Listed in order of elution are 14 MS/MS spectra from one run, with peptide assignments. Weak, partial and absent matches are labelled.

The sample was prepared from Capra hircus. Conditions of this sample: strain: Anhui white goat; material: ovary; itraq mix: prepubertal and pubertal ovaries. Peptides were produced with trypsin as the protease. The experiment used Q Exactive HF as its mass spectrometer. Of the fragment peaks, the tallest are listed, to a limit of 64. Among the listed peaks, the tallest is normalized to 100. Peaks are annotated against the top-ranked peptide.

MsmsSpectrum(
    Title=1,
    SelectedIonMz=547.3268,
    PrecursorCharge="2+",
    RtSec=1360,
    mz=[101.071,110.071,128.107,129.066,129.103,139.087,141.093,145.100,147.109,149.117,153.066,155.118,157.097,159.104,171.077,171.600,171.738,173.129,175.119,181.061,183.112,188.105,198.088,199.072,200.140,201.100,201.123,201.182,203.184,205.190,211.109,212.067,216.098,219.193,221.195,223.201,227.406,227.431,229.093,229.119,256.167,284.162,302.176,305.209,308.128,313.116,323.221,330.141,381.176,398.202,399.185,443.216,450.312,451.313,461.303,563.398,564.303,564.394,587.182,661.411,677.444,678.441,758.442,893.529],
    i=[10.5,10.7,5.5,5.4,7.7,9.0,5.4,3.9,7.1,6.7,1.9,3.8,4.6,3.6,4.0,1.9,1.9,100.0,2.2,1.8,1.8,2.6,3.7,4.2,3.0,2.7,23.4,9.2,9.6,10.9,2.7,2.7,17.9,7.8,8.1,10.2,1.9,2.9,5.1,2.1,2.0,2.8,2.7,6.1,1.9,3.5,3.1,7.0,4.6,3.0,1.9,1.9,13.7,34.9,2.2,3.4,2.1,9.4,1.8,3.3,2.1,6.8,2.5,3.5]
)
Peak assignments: -
Shortlist: unassigned

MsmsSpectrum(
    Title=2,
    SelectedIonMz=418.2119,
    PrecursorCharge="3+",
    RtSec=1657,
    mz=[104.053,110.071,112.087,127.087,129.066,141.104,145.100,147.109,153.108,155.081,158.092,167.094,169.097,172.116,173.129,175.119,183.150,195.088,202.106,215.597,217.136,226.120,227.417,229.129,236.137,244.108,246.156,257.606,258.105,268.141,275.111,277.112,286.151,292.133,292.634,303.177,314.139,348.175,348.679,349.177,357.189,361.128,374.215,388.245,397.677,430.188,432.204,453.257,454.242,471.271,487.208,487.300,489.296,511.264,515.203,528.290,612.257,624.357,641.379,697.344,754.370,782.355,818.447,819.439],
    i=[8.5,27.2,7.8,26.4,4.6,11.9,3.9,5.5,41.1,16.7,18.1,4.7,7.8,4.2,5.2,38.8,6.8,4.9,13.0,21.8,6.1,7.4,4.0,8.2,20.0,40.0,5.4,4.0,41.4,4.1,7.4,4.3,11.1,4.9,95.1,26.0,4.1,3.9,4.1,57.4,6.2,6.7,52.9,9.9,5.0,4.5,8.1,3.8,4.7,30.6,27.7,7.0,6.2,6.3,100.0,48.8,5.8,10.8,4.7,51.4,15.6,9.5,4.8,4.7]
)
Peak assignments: 175.119 = y1+, 303.177 = y2+, 229.129 = y4++, 258.105 = b3+, 515.203 = b6+, 158.092 = y1-NH3+, 286.151 = y2-NH3+, 226.120 = int(APG), 112.087 = immonium R-NH3
Shortlist:
1) (+42.01)-SGAGEALAPGPQR (confidence 0.25)
2) none of these (confidence 0.75)

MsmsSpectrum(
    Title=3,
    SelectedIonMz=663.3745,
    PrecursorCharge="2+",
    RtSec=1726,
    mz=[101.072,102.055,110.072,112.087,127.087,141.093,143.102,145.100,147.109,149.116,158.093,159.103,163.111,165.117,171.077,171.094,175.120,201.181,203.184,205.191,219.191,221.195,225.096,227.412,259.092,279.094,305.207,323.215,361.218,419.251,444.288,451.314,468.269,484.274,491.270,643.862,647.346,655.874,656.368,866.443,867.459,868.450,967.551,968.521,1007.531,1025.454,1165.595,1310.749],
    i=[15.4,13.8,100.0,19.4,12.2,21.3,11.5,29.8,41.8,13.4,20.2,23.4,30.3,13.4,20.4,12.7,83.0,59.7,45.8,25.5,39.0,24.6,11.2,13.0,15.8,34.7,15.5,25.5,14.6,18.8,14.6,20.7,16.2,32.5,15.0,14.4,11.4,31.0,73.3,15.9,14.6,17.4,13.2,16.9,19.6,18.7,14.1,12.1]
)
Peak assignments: -
Shortlist: no reliable match

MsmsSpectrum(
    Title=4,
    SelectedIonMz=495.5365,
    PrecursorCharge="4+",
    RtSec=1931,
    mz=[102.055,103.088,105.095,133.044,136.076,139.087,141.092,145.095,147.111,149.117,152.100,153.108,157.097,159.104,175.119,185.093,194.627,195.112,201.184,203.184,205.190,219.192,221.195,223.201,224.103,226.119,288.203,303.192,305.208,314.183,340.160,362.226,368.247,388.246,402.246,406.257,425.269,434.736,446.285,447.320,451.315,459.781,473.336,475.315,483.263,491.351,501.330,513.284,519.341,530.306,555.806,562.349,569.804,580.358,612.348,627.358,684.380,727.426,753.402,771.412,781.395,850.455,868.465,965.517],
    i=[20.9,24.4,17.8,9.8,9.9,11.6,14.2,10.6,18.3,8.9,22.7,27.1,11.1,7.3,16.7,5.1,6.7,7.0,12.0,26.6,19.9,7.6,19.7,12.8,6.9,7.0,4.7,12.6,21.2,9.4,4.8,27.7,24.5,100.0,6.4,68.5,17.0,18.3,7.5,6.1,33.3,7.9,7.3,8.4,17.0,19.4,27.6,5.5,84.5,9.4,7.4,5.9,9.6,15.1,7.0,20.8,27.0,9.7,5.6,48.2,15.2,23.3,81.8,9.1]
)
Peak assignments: -
Shortlist: unassigned
Several fragments fit a peptide of similar m/z: (+304.21)-TLPPSGPQNLR, 3+, precursor 495.29. Ions: 175.119 = y1+, 288.203 = y2+, 402.246 = y3+, 519.341 = b2+, 530.306 = y4+, 627.358 = y5+, 684.380 = y6+, 771.412 = y7+, 868.465 = y8+, 965.517 = y9+

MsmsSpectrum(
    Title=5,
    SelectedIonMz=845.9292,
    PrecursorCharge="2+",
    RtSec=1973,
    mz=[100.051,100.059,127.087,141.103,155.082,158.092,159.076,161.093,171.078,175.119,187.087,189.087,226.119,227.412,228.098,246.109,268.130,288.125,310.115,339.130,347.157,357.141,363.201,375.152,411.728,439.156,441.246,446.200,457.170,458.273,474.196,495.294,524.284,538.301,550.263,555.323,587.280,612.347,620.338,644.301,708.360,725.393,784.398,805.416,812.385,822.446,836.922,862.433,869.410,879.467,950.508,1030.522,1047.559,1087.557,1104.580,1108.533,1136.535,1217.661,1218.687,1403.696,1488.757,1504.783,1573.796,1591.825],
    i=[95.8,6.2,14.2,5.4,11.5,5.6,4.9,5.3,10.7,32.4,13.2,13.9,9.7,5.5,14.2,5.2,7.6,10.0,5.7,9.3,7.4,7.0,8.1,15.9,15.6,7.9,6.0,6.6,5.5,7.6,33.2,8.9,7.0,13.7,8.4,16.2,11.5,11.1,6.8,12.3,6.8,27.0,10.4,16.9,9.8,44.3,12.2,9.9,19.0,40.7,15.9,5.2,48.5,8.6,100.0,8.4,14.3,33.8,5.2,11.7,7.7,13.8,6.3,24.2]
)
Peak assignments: -
Shortlist: not identified

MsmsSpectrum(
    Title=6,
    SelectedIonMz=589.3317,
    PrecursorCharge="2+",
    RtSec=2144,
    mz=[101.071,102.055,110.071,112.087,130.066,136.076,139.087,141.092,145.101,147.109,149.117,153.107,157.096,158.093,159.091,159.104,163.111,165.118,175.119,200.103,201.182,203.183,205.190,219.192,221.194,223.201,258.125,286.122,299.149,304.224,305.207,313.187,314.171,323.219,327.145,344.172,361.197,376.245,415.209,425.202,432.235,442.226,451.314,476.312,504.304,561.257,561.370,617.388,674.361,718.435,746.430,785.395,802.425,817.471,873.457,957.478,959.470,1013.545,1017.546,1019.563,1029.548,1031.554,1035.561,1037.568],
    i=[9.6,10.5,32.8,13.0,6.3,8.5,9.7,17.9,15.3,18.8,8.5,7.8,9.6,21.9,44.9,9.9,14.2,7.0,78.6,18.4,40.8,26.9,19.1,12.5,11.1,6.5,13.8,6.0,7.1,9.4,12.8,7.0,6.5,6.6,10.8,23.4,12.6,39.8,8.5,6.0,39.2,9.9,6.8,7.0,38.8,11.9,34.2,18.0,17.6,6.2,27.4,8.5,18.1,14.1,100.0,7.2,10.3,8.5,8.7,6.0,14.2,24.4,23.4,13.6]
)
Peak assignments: 175.119 = y1+, 361.197 = y2+, 432.235 = y3+, 802.425 = y6+, 376.245 = b1+, 617.388 = b3+, 746.430 = b4+, 817.471 = b5+, 158.093 = y1-NH3+, 344.172 = y2-NH3+, 415.209 = y3-NH3+, 785.395 = y6-NH3+, 718.435 = a4+, 442.226 = int(IQEA), 101.071 = immonium Q, 102.055 = immonium E, 112.087 = immonium R-NH3, 159.091 = immonium W
Shortlist:
1) (+304.21)-AIQEAWR (confidence 0.45)
2) (+304.21)-AQIEAWR (confidence 0.20)
3) none of these (confidence 0.35)
These differ by one swap of neighbours.

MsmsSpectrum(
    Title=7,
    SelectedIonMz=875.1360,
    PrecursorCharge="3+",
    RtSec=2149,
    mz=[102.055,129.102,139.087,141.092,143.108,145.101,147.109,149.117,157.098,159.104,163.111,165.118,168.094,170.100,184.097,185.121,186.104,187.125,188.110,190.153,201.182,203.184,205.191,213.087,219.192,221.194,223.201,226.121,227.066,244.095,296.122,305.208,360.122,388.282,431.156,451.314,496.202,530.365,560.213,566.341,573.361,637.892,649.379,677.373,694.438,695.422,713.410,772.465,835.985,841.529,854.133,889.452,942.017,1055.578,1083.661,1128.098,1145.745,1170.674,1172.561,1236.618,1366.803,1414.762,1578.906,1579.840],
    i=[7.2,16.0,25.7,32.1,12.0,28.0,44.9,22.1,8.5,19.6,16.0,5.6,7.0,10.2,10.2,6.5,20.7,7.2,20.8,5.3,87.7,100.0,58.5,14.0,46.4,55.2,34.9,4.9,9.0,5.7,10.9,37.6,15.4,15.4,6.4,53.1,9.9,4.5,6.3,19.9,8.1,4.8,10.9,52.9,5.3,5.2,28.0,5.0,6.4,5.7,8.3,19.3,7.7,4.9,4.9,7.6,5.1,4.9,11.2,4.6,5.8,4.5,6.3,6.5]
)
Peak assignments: 451.314 = y1+, 566.341 = y2+, 713.410 = y3+, 573.361 = y4++, 677.373 = b3+, 889.452 = b5+, 227.066 = b2-H2O+, 1172.561 = b8-CH4SO+, 102.055 = a1+, 649.379 = a3+, 305.208 = whole tag
Shortlist:
1) (+42.01)-SDK(+304.21)PDM(+15.99)AEIEK(+304.21)FDK(+304.21) (confidence 0.99)
Elemental formula: C94[13C]21H187N26[15N]3O37S; Mass error: -4.5 ppm; Explained intensity: 22%; Taxon: Capra hircus; Residues the ladder does not order: S1-K3, P4-D5, M6-E10

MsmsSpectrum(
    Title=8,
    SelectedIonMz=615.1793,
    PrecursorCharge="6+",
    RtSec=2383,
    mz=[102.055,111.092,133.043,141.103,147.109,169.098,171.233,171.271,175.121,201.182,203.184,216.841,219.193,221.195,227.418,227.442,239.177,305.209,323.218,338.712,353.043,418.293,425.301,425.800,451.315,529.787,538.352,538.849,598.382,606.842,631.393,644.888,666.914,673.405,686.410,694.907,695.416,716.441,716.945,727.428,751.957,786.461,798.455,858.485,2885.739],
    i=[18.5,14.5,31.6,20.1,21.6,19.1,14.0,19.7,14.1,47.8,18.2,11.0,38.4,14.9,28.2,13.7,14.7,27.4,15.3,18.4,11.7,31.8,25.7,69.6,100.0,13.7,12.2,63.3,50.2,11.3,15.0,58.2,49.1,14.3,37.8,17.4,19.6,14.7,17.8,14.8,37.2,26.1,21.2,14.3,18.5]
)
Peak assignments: -
Shortlist: none found

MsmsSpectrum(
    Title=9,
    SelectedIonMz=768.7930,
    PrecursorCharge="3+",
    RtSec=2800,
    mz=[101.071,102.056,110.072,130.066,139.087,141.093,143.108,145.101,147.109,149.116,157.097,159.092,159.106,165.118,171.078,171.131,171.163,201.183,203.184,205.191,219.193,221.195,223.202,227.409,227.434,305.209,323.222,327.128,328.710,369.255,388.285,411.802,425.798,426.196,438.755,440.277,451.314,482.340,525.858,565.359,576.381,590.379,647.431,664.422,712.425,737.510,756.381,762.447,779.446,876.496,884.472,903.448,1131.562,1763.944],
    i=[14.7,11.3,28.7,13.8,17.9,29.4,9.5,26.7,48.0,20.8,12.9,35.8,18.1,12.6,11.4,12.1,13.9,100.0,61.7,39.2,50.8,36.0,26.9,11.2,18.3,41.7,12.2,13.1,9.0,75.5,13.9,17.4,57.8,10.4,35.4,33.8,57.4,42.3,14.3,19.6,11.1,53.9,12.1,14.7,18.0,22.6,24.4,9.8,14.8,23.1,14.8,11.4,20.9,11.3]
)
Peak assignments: 451.314 = y1+, 565.359 = y2+, 712.425 = y3+, 884.472 = y5+, 737.510 = b1+, 369.255 = b1++, 425.798 = b2++, 482.340 = b3++, 525.858 = b4++, 590.379 = b5++, 101.071 = immonium Q, 102.056 = immonium E, 305.209 = whole tag
Shortlist:
1) (+304.21)-K(+304.21)ILSELQGDFNK(+304.21) (confidence 0.99)
Elemental formula: C83[13C]21H174N25[15N]3O29; Mass error: -2.0 ppm; Explained intensity: 32%; Taxon: Capra hircus; Residues the ladder does not order: L6-Q7, G8-D9

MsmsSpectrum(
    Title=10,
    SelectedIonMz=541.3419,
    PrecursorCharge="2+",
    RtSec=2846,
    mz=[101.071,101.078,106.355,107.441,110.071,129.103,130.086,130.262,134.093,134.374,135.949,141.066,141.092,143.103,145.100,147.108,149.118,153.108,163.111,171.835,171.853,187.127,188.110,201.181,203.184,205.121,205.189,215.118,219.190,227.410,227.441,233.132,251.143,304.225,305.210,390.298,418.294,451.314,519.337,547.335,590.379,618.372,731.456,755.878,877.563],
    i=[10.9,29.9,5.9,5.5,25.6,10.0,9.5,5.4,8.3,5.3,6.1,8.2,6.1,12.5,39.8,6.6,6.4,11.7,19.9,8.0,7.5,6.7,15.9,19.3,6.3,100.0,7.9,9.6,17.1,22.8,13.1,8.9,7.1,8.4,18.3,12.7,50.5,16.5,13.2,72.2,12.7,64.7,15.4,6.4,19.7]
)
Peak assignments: -
Shortlist: unassigned

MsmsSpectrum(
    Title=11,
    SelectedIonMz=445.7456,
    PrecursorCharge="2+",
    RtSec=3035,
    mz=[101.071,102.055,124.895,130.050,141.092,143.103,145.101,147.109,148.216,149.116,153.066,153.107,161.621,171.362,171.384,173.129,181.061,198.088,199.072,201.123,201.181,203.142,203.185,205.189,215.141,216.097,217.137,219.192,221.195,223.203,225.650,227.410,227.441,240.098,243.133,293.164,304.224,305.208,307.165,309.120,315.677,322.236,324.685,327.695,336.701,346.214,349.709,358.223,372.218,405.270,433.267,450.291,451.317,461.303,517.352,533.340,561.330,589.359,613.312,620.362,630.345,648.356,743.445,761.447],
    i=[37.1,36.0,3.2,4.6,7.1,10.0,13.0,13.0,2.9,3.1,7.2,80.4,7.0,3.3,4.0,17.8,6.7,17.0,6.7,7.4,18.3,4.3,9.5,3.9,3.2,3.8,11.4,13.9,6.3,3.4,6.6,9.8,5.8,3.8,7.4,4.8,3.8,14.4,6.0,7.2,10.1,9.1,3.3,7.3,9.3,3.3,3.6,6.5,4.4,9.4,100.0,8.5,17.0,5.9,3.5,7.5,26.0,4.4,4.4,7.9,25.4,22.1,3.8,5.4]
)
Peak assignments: -
Shortlist: no reliable match

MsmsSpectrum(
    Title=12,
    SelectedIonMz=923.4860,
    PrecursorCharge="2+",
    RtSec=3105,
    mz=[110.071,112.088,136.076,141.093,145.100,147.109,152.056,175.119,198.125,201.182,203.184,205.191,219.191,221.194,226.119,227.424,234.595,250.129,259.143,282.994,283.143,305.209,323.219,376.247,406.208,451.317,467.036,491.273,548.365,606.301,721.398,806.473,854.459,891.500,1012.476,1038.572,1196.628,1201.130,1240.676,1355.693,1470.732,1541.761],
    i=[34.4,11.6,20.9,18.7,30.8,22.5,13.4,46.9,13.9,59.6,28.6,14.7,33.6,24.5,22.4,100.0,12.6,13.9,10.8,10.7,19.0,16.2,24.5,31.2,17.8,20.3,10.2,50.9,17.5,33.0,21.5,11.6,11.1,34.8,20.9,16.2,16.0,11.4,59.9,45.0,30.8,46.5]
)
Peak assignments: -
Shortlist: no confident match

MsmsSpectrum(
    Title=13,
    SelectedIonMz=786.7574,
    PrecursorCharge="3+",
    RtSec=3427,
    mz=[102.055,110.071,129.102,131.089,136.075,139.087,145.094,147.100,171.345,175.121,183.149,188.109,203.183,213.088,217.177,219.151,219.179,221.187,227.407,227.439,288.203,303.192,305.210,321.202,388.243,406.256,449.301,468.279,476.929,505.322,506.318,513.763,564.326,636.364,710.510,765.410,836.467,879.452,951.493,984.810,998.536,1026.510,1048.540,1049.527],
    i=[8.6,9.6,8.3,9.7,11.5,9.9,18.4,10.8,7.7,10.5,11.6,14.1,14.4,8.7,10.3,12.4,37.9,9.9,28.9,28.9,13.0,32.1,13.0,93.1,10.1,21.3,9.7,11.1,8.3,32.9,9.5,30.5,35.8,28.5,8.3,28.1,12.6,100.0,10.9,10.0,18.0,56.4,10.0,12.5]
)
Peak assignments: -
Shortlist: unassigned

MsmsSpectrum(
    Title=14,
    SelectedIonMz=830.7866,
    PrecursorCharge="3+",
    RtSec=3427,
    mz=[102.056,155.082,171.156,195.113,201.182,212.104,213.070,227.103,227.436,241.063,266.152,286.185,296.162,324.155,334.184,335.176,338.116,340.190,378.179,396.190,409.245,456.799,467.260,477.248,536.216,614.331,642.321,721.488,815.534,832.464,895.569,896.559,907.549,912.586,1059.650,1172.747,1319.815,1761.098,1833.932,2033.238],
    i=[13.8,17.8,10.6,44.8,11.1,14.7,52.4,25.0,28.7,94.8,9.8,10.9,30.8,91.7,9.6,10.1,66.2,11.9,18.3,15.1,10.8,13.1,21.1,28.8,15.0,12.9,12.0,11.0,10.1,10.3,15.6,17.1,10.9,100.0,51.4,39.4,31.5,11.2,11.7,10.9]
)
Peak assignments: -
Shortlist: unknown